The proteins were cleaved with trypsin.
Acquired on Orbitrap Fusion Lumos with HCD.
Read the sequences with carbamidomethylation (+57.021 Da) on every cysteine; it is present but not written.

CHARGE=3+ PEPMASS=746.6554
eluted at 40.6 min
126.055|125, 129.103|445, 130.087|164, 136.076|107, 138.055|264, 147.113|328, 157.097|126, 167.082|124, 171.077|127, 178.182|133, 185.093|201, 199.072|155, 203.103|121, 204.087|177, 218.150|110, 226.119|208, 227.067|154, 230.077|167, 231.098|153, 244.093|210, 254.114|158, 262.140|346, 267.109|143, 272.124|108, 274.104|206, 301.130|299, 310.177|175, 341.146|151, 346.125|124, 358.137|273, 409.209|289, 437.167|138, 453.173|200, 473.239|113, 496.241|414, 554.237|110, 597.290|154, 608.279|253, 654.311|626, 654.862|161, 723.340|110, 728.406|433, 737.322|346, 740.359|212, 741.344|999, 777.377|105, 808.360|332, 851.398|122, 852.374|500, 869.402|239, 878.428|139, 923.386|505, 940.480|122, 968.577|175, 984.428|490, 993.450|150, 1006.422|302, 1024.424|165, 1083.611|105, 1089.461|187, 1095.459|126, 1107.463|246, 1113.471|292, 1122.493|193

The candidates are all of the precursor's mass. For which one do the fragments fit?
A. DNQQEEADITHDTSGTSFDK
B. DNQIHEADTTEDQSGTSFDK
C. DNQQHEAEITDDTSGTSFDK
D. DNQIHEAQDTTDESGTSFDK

Chosen: B (DNQIHEADTTEDQSGTSFDK). Tally of matched b and y ions: 9 for A, 16 for B, 10 for C and 12 for D.

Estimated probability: 99%
Assigned peaks: 129.103 y1-18, 130.087 y1-17, 147.113 y1, 185.093 int TT-18, 203.103 int TT, 230.077 b2, 231.098 int TE, 244.093 int DQ, 262.140 y2, 267.109 int HE, 346.125 int TED, 358.137 b3, 409.209 y3, 453.173 int HEAD, 496.241 y4, 554.237 b10-18^2+, 597.290 y5, 608.279 b5, 654.311 y6, 737.322 b6, 741.344 y7, 808.360 b7, 851.398 y8-18, 852.374 y8-17, 869.402 y8, 923.386 b8, 984.428 y9, 1006.422 b9-18, 1095.459 y10-18, 1107.463 b10-18, 1113.471 y10